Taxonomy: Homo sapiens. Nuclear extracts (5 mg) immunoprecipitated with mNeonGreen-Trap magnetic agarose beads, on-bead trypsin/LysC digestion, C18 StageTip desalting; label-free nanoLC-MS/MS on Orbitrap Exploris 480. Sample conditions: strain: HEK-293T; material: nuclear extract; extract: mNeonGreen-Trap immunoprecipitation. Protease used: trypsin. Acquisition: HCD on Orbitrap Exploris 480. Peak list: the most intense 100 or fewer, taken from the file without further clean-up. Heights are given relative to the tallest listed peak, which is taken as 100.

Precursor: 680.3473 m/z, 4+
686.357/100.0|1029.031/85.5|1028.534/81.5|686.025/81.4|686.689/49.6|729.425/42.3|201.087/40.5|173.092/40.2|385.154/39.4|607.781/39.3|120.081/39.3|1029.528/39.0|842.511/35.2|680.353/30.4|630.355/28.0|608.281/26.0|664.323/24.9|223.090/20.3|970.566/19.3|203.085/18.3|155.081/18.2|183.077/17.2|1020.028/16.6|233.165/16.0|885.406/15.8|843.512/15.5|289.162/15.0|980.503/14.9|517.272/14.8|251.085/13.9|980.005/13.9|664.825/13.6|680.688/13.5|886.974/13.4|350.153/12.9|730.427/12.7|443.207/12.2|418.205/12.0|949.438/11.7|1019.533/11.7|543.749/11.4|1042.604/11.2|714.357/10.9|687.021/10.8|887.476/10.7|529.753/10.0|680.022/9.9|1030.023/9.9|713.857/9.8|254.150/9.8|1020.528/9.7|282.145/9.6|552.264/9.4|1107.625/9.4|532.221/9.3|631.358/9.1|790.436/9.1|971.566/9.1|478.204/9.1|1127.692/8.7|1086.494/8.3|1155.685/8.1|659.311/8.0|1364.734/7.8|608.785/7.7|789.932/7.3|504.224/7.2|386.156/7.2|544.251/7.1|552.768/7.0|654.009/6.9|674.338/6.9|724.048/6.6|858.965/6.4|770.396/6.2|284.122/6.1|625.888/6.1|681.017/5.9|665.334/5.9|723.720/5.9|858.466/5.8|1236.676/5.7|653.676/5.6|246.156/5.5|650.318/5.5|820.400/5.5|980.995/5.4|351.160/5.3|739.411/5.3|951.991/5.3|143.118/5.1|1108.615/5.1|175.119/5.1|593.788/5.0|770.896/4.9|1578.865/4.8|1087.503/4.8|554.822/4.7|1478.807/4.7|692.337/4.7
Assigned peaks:
ion	m/z
y1 +R	175.119
y3 +GG	289.162
y4 +E	418.205
y5 +V	517.272
y6 +L	630.355
y7 +V	729.425
y8 +I	842.511
y9 +Q	970.566
y10 +H	1107.625
y11 +E	1236.676
y12 +Q	1364.734
y13++ +L	739.411
y14 +T	1578.865
y14++	789.932
y15++ +H	858.466
y16++ +G	886.974
y18++ +GE	980.005
y18+++	653.676
y19++ +P	1028.534
y19+++	686.025
y20+++ +I	723.720
b2 +EA	201.087
y19-H2O++	1019.533
y19-NH3++	1020.028
b2-H2O	183.077
b3-H2O	282.145
b4-H2O	385.154
b5-H2O	532.221
a2	173.092
internal-PG	155.081
internal-VC	203.085
internal-CF-CO	223.090
internal-CF	251.085
internal-PGE	284.122
internal-VCF	350.153
internal-PGEGH	478.204
immonium F	120.081
internal-VCF isotope	351.160
b4-H2O isotope	386.156
y6 isotope	631.358
y18+++ isotope	654.009
y19+++ isotope	686.357
y19+++ 2nd isotope	686.689
y19+++ 3rd isotope	687.021
y20+++ isotope	724.048
y7 isotope	730.427
y14++ isotope	790.436
y8 isotope	843.512
y15++ isotope	858.965
y16++ isotope	887.476
y9 isotope	971.566
y18++ isotope	980.503
y19-NH3++ isotope	1020.528
y19++ isotope	1029.031
y19++ 2nd isotope	1029.528
y19++ 3rd isotope	1030.023
Suggested sequence: EAVCFIPGEGHTLQEHQIVLVEGGR
Certainty: very high
Explained intensity: 72%
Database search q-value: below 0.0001
Taxon: Homo sapiens
Observed mass: 2717.360 Da
Order not fixed by the main ion series: E1-A2, V3-F5, G8-E9
Looks chimeric with: FTSLRPLLGGIPESGGPDAR, 3+, precursor 680.70. Ions: y2 246.156, y7 659.311, y9 885.406, b10 1042.604, b11 1155.685